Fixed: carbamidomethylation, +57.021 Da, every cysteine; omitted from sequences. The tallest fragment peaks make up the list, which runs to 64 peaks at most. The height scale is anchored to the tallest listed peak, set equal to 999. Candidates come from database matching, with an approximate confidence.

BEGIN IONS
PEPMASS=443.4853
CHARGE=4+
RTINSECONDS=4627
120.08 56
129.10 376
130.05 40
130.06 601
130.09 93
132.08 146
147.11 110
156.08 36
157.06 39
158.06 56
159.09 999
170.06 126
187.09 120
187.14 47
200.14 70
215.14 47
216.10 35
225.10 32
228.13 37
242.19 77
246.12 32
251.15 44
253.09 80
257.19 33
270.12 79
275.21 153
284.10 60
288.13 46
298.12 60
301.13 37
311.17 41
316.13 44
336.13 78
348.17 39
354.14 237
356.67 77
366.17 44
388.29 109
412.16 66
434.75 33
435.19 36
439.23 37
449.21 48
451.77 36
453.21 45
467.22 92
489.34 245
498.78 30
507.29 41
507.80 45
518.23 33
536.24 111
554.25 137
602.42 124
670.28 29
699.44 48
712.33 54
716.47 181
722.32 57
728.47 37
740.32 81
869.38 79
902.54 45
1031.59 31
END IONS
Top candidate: TDHLSWEWNLTIKK
Reliability: almost certain
Molecular formula: C82H123N21O23
Calculated mass: 1769.9101 Da
Precursor error: +1.1 ppm
Share of listed intensity explained: 68%
Bond coverage: 11 of 13
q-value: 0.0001
From protein: Rho GDP-dissociation inhibitor 1 (ARHGDIA, P52565)
Location: 187-200
Species: Homo sapiens
Precursor neutral mass: 1769.912 Da
Order not fixed by the main ion series: T1-H3
Fragment assignments: 129.10 [y_1-H2O]; 130.09 [y_1-NH3]; 147.11 [y_1]; 159.09 [W immonium]; 187.14 [int. LT-CO]; 200.14 [int. NL-CO]; 215.14 [int. LT]; 228.13 [int. NL]; 242.19 [int. IK]; 251.15 [int. HL]; 253.09 [int. DH]; 257.19 [y_2-H2O]; 275.21 [y_2]; 288.13 [int. WE-CO]; 298.12 [int. WE-H2O]; 301.13 [int. WN]; 316.13 [int. WE]; 336.13 [b_3-H2O]; 354.14 [b_3]; 366.17 [int. DHL]; 388.29 [y_3]; 435.19 [b_7++]; 439.23 [prec-NH3++++]; 449.21 [b_4-H2O]; 451.77 [y_7++]; 453.21 [int. DHLS]; 467.22 [b_4]; 489.34 [y_4]; 507.29 [y_8-H2O++]; 507.80 [y_8-H2O++ 13C]; 536.24 [b_5-H2O]; 554.25 [b_5]; 602.42 [y_5]; 699.44 [y_6-NH3]; 716.47 [y_6]; 722.32 [b_6-H2O]; 869.38 [b_7]; 902.54 [y_7]; 1031.59 [y_8]

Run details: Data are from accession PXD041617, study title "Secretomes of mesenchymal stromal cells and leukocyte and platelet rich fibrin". The sample comes from Homo sapiens. The study compares the secreted proteome of human bone marrow mesenchymal stromal cells with that of leukocyte- and platelet-rich fibrin, an established growth-factor therapy, in the context of wound healing and regeneration. Conditioned media from three donors per group were analysed by label-free quantitative proteomics, with an additional pooled sample per group. Conditions of this sample: material: L-PRF conditioned medium; extract: conditioned medium, 3 kDa ultrafiltration. Proteolysis: trypsin. Recorded with HCD fragmentation (instrument: LTQ Orbitrap Elite).